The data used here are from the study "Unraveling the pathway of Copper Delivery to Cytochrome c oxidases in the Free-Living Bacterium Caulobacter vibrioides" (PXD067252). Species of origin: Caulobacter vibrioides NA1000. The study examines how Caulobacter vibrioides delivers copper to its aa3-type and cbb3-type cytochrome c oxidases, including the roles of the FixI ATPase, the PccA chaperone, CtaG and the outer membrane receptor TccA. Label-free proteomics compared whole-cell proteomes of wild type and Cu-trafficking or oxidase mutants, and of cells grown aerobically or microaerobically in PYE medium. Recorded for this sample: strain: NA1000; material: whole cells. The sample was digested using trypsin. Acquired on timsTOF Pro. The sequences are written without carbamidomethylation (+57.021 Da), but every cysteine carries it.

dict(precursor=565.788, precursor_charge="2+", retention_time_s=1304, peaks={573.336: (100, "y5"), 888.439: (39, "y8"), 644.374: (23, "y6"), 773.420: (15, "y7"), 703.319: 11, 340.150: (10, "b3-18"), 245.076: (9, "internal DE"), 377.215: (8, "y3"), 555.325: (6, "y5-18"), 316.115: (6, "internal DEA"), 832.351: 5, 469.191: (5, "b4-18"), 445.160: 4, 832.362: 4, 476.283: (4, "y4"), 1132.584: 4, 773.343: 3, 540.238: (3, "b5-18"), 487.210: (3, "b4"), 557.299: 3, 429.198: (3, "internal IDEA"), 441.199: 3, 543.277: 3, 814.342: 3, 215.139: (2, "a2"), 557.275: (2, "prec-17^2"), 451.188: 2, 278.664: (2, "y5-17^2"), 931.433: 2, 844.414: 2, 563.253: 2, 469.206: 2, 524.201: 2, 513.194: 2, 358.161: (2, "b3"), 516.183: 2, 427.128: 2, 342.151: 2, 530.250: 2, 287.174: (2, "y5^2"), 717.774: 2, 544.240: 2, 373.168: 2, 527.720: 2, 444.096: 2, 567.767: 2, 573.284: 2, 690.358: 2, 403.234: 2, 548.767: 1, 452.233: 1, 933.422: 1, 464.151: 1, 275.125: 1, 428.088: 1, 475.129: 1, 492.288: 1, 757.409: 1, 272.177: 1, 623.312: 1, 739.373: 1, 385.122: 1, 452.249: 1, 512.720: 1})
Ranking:
- EIDEAPVTTR - firm
Mods: none | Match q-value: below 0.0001 | Organism: Caulobacter vibrioides | Neutral mass: 1129.561 Da | Stretches of unproven order: E1-I2, T8-R10